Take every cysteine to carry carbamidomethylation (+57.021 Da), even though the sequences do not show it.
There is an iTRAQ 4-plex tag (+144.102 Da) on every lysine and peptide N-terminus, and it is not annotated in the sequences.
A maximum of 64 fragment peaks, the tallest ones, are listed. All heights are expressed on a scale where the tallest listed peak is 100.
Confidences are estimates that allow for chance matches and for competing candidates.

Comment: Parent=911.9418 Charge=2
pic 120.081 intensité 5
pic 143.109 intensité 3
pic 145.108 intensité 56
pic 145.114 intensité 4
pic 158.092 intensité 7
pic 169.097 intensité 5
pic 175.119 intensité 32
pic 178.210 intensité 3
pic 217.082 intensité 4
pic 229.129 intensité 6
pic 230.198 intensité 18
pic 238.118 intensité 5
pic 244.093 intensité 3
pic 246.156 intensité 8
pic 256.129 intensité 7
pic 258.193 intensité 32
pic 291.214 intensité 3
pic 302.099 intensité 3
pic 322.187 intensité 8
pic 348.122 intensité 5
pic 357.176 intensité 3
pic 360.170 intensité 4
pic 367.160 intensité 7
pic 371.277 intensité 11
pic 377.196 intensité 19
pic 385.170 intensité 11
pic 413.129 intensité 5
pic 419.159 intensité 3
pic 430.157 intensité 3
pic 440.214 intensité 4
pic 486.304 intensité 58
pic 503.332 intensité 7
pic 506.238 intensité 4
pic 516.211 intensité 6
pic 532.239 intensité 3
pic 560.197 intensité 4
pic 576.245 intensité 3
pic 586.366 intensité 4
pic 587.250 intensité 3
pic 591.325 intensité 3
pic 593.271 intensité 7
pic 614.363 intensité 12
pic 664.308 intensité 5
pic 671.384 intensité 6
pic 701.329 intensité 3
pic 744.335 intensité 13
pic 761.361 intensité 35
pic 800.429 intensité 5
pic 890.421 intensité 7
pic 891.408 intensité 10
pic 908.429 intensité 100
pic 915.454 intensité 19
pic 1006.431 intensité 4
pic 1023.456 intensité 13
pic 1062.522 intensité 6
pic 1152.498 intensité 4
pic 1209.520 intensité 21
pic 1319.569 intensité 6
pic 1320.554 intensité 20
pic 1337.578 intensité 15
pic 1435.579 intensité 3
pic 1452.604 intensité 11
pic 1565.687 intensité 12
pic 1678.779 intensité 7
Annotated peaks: 175.12 = y1, 246.16 = y2, 377.20 = y3, 506.24 = y4, 593.27 = y5, 664.31 = y6, 761.36 = y7, 908.43 = y8, 1023.46 = y9, 1152.50 = y10, 1209.52 = y11, 1337.58 = y12, 1452.60 = y13, 1565.69 = y14, 258.19 = b1, 371.28 = b2, 486.30 = b3, 614.36 = b4, 671.38 = b5, 800.43 = b6, 915.45 = b7, 1062.52 = b8, 158.09 = y1-NH3, 229.13 = y2-NH3, 360.17 = y3-NH3, 576.25 = y5-NH3, 744.34 = y7-NH3, 890.42 = y8-H2O, 891.41 = y8-NH3, 1006.43 = y9-NH3, 1319.57 = y12-H2O, 1320.55 = y12-NH3, 1435.58 = y13-NH3, 230.20 = a1, 586.37 = a4, 169.10 = int(PA), 217.08 = int(SE), 238.12 = int(PAS-H2O), 244.09 = int(DQ), 256.13 = int(PAS), 302.10 = int(GED), 348.12 = int(SEM), 357.18 = int(LDQ), 385.17 = int(PASE), 419.16 = int(ASEM), 430.16 = int(DQGE), 516.21 = int(PASEM), 587.25 = int(PASEMA), 120.08 = Imm-F, 145.11 = intact tag
Proposed peptide: ILDQGEDFPASEMAR
Est. probability: 99%
Next best: none found
Modifications: only the fixed ones; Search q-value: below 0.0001; Neutral mass: 1821.869 Da; Residues whose order the peaks leave open: none

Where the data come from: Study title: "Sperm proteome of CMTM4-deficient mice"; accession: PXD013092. The sample is from Mus musculus. Sample details: material: sperm; itraq mix: Cmtm4 knockout and wild type. The protease used was trypsin. The mass spectrometer used for acquisition was Q Exactive.